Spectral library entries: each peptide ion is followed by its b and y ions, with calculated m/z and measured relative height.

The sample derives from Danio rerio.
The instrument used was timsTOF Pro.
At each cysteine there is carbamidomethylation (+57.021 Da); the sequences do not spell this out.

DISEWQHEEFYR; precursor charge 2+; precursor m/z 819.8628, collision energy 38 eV
	229.118,681 b2
	316.150,136 b3
	338.182,787 y2
	445.193,651 b4
	485.251,802 y3
	614.293,439 y4
	631.272,681 b5
	743.336,818 y5
	759.331,848 b6
	880.395,999 y6
	896.390,469 b7
	1008.453,726 y7
	1025.432,620 b8
	1194.533,348 y8
	1301.543,136 b10
	1464.607,666 b11

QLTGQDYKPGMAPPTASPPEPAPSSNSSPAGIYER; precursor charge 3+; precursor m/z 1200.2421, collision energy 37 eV
	467.225,571 y3
	580.309,301 y4
	590.783,999 y11^2+
	643.305,634 b6
	694.337,888 b13^2+
	872.422,777 b17^2+
	928.445,476 y18^2+
	934.463,143 b8
	971.961,444 y19^2+
	1033.996,491 b20^2+
	1155.056,698 y23^2+
	1290.615,333 b12

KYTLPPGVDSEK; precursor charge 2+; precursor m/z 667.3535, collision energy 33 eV
	292.166,143 b2
	363.187,342 y3
	393.213,728 b3
	478.214,314 y4
	506.297,671 b4
	603.350,128 b5
	634.304,185 y6
	731.357,999 y7
	828.410,814 y8
	856.493,157 b8
	941.494,685 y9
	971.520,328 b9
	1042.542,599 y10
	1187.594,128 b11
	1205.605,400 y11

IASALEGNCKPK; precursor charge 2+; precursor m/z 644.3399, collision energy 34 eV
	244.166,390 y2
	272.160,429 b3
	343.198,578 b4
	372.261,336 y3
	456.282,289 b5
	532.291,554 y4
	585.324,429 b6
	642.346,211 b7
	646.334,640 y5
	703.356,843 y6
	832.398,999 y7
	916.419,203 b9
	945.482,859 y8
	1016.519,336 y9
	1103.551,702 y10
	1174.589,140 y11

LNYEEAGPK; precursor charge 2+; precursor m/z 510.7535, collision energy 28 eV
	228.134,348 b2
	244.166,115 y2
	301.187,344 y3
	372.224,275 y4
	391.198,147 b3
	501.267,674 y5
	630.309,999 y6
	649.283,41 b5
	793.373,683 y7
	907.416,229 y8